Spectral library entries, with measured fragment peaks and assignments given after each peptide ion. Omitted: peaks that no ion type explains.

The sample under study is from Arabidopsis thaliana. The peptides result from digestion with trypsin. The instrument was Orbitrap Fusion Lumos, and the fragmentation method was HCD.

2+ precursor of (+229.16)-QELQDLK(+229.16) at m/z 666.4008
230.171 : 100 (whole tag)
330.235 : 8 (a1)
358.230 : 18 (b1)
376.277 : 36 (y1)
459.279 : 6 (a2)
487.273 : 21 (b2)
489.361 : 48 (y2)
572.361 : 3 (a3)
600.358 : 16 (b3)
604.389 : 11 (y3)
657.393 : 8 (precursor-18^2)
657.892 : 15 (precursor-17^2)
715.424 : 4 (y4-17)
728.414 : 7 (b4)
732.448 : 9 (y4)
843.443 : 51 (b5)
845.531 : 17 (y5)
956.528 : 14 (b6)
974.567 : 13 (y6)
ID confidence: 99%